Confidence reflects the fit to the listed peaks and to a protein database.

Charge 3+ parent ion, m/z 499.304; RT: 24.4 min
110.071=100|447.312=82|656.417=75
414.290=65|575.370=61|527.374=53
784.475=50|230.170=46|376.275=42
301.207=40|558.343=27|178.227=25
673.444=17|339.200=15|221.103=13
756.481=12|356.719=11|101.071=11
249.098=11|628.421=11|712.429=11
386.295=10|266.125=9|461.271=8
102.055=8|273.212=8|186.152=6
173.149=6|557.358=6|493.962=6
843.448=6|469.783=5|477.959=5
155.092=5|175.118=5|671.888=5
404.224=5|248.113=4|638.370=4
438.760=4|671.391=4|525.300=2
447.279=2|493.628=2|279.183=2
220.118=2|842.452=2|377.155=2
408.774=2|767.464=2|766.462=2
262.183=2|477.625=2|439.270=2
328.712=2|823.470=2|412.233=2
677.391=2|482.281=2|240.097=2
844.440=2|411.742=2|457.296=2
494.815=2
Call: (tmt)-AIIEQHQAK(tmt) (prob. 0.99)
PTMs: a TMT 6/10/11-plex tag on the N-terminus and a TMT 6/10/11-plex tag on K9; Molecular formula: C61[13C]8H116N16[15N]2O18; Observed mass: 1494.890 Da
Annotation:
mz,ion
101.071,imm Q
102.055,imm E
110.071,imm H
230.170,tag ion
266.125,QH internal
273.212,a1
301.207,b1
356.719,y4 2+
376.275,y1
386.295,a2
412.233,y5-NH3 2+
414.290,b2
447.312,y2
461.271,b6 2+
493.628,precursor-NH3 3+
525.300,b7 2+
527.374,b3
557.358,y3-H2O
558.343,y3-NH3
575.370,y3
628.421,a4
656.417,b4
712.429,y4
756.481,a5
766.462,b5-H2O
784.475,b5

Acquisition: The biological material was derived from Rattus norvegicus. Thermal proteome profiling is applied to tissues from animals dosed with the histone deacetylase inhibitor panobinostat, and to whole blood, to map proteome-wide thermal stability and organ-specific target and off-target engagement. Samples heated across a temperature range are multiplexed with TMT10 labels, so each run holds several temperature points. The protease used was trypsin. Note that the data were acquired on Q Exactive with HCD fragmentation.